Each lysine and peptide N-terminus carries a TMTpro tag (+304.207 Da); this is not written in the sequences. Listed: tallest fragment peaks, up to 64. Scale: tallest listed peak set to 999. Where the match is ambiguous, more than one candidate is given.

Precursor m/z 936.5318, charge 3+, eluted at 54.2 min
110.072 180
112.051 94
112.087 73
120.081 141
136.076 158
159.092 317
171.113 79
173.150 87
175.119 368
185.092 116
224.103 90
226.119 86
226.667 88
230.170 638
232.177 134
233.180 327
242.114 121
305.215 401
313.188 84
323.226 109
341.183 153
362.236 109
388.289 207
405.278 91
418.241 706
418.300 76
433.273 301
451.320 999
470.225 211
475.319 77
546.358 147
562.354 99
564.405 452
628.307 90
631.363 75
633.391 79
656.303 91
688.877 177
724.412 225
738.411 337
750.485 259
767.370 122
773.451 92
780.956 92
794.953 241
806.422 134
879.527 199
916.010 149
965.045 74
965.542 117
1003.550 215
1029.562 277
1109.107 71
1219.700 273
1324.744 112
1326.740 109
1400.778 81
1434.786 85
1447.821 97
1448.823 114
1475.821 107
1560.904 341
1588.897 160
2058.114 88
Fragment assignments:
451.320,y1 +K
564.405,y2 +I
750.485,y3 +W
879.527,y4 +E
1219.700,y8
433.273,b1 +Q
546.358,b2 +L
633.391,b3 +S
688.877,b11(2+)
1475.821,b12 +V
738.411,b12(2+)
1588.897,b13 +I
794.953,b13(2+)
965.045,b17(2+)
2058.114,b18 +E
1029.562,b18(2+)
1003.550,b7-NH3
405.278,a1
1447.821,a12
1560.904,a13
224.103,int(PSG-H2O)
242.114,int(PSG)
341.183,int(PSGV)
470.225,int(PSGVE)
656.303,int(PSGVEW)
112.087,imm. R-NH3
159.092,imm. W
305.215,tag ion
965.542,b17(2+) 13C
1448.823,a12 13C
Leading candidate: QLSSSGRPTASVIPSGVEWIK
Estimated probability: 0.99
Modified residues: only the fixed ones; Molecular formula: C113[13C]14H209N29[15N]4O37; Calculated monoisotopic mass: 2806.5838 Da; Error: -3.6 ppm; Bond coverage: 10 of 20; Protein match: Sulfide:quinone oxidoreductase, mitochondrial (SQOR, Q9Y6N5); Taxon: Homo sapiens; Measured neutral mass: 2806.574 Da; Residues whose order the peaks leave open: S4-S11, P14-V17

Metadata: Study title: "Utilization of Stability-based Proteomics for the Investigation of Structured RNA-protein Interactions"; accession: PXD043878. The sample material stems from Homo sapiens. Digestion protease: trypsin. The fragmentation method was HCD, and the measurements were made on Orbitrap Exploris 480.